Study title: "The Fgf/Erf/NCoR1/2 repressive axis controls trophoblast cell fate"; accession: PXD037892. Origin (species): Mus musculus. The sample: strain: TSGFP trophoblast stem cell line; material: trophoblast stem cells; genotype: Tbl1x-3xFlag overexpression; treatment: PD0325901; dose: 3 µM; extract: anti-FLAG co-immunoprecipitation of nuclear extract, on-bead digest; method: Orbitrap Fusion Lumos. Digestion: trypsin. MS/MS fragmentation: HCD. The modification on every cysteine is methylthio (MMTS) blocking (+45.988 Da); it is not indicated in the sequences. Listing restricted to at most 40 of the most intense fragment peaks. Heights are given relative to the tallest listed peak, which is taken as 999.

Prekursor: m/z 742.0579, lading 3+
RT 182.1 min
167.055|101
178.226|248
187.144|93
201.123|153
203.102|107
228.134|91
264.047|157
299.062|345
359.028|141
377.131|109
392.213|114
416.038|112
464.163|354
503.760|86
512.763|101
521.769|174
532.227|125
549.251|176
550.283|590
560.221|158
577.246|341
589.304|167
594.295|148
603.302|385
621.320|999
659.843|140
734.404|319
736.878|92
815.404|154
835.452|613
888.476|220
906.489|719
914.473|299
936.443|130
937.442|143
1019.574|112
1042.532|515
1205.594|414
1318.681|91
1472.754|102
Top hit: TTSFQHLVQYLATIAGTSGTK (99%)
PTMs: none
Calculated mass: 2223.1535 Da
Share of listed intensity explained: 67%
Bonds covered: 11 of 20
Protein match: Unconventional myosin-XVIIIa (Myo18a, Q9JMH9)
Order not fixed by the main ion series: S3-L7, G16-T17, S18-K21
Assignments: y_4 = 392.21, y_6 = 550.28, y_7 = 621.32, y_8 = 734.40, y_9 = 835.45, y_10 = 906.49, y_11 = 1019.57, b_2 = 203.10, b_7 = 815.40, b_8 = 914.47, b_9 = 1042.53, b_9++ = 521.77, b_10 = 1205.59, b_10++ = 603.30, b_11 = 1318.68, b_11++ = 659.84, y_10-H2O = 888.48, b_9-H2O++ = 512.76, b_10-H2O++ = 594.30, b_13-H2O = 1472.75, b_13-H2O++ = 736.88, int(VQ) = 228.13